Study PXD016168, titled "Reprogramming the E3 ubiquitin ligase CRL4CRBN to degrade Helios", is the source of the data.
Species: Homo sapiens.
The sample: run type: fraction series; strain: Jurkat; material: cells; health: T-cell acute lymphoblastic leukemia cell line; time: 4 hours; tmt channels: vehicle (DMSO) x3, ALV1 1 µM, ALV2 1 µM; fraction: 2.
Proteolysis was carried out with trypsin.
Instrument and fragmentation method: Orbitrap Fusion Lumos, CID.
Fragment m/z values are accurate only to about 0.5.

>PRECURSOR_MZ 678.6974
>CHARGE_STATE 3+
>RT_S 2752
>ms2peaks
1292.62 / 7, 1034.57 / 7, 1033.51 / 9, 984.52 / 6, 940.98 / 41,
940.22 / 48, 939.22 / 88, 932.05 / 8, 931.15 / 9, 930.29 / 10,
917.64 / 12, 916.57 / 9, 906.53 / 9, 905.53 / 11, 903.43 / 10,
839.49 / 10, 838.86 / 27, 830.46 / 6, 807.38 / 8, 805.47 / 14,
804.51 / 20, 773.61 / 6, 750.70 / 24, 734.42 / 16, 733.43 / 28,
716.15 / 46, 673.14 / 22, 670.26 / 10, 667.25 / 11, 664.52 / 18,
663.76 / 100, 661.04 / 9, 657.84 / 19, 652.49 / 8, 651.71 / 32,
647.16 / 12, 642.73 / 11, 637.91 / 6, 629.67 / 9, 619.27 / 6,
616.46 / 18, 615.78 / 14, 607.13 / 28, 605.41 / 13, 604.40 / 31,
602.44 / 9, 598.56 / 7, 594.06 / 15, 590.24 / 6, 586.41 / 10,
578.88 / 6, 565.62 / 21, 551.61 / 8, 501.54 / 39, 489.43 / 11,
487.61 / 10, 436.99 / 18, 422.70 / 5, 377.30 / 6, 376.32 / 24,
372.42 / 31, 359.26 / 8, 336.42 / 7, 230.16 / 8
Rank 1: (tmt)-ELRDEEQTAES(fo)IK(tmt) (0.90)
Mods: a TMT 6/10/11-plex tag on the N-terminus, formylation on S11 and a TMT 6/10/11-plex tag on K13
Chemical formula: C80[13C]8H146N20[15N]2O32
Calculated monoisotopic mass: 2033.0683 Da
Intensity explained: 38%
Bond coverage: 10 of 12
Species: Homo sapiens
Neutral mass: 2033.070 Da
Annotated peaks:
mz,ion
716.15,b10²⁺
501.54,b6²⁺
651.71,b9²⁺
372.42,b4²⁺
604.40,y3
733.43,y4
838.86,y12²⁺
376.32,y1
565.62,b7²⁺
804.51,y5
436.99,b5²⁺
734.42,y4 M+1
615.78,b8²⁺
605.41,y3 M+1
489.43,y2
905.53,y6
586.41,y3-H2O
1033.51,y7
359.26,b1
1034.57,y7 M+1
377.30,y1 M+1
984.52,b6-NH3